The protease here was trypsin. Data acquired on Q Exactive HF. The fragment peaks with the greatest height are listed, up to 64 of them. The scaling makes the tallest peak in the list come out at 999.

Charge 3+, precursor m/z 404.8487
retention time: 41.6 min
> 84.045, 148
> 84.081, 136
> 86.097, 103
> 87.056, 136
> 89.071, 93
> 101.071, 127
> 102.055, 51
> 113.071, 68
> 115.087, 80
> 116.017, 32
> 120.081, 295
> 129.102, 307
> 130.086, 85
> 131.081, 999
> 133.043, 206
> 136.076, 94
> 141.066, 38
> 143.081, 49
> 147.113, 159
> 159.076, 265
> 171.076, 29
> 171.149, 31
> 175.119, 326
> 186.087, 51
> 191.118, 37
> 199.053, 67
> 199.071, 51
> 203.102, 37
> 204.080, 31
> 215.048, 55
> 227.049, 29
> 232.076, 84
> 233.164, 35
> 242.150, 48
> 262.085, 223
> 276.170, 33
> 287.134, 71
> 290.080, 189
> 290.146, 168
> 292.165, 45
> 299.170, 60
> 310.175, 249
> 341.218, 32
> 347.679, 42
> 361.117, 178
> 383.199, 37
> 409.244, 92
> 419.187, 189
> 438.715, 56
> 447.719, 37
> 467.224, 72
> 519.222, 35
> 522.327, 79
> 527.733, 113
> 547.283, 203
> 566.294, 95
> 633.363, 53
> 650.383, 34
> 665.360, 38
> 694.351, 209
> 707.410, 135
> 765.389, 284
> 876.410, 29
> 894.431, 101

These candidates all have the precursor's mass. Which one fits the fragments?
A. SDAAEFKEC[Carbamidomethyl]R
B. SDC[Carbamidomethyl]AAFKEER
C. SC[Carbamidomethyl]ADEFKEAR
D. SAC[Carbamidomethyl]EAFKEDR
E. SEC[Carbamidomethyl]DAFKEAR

SAC[Carbamidomethyl]EAFKEDR, choice D.

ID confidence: 99%
Ion assignments:
84.05,immonium E-H2O
84.08,immonium K-NH3
102.06,immonium E
120.08,immonium F
131.08,a2
133.04,immonium C(cam)
141.07,b2-H2O
159.08,b2
175.12,y1
204.08,int(AC[Carbamidomethyl]-CO)
232.08,int(AC[Carbamidomethyl])
262.09,int(C[Carbamidomethyl]E-CO)
276.17,int(FK)
290.08,int(C[Carbamidomethyl]E)
290.15,y2
347.68,y5 2+
361.12,int(AC[Carbamidomethyl]E)
383.20,y6 2+
419.19,y3
438.72,y7-H2O 2+
447.72,y7 2+
519.22,y8-NH3 2+
527.73,y8 2+
547.28,y4
694.35,y5
765.39,y6
894.43,y7